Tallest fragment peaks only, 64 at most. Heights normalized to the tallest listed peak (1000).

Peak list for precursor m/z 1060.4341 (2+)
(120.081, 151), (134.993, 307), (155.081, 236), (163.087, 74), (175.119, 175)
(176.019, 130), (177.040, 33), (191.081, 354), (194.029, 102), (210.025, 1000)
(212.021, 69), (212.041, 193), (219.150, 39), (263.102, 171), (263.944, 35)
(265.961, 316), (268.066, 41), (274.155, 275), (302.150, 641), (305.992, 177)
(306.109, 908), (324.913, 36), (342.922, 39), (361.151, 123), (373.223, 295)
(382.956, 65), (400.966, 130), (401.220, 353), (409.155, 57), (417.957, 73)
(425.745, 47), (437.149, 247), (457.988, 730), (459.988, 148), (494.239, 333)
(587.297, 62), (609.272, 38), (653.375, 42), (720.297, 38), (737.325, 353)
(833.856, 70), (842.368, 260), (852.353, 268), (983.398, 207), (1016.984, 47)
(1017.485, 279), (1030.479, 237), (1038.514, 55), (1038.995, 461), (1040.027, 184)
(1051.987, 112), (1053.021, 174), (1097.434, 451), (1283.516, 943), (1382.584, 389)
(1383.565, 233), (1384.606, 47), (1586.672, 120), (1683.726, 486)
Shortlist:
1. (carb)-FDMPGFVWNMDQDSTMR (confidence 85%)
2. anything else (confidence 15%)
Elemental formula: C91H130N24O29S3
Calculated mass: 2118.8598 Da
Precursor error: -2.9 ppm
Backbone bonds with an ion: 13 of 16
Observed mass: 2118.854 Da
Fragment assignments: 1283.516 (y10), 306.109 (b2), 302.150 (PGF internal), 1683.726 (y14), 1097.434 (y9), 1382.584 (y11), 191.081 (b1), 401.220 (PGFV internal), 737.325 (y6), 494.239 (y4), 852.353 (y7), 842.368 (y14^2+), 437.149 (b3), 155.081 (PG internal), 983.398 (y8), 175.119 (y1), 120.081 (imm(F)), 1586.672 (y13), 163.087 (a1), 833.856 (y14-NH3^2+), 587.297 (PGFVW internal), 409.155 (a3), 720.297 (y6-NH3), 609.272 (y5)

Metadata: Material from Arabidopsis thaliana was analysed. In vitro reconstitution of auxin-triggered, SCF-TIR1-dependent ubiquitylation of the Arabidopsis AUX/IAA proteins IAA7 and IAA12, analysed by LC-MS to map ubiquitylated lysines. Related experiments use DSBU crosslinking mass spectrometry of TIR1-AUX/IAA complexes with and without auxin. enzyme=trypsin. Run on Q Exactive Plus.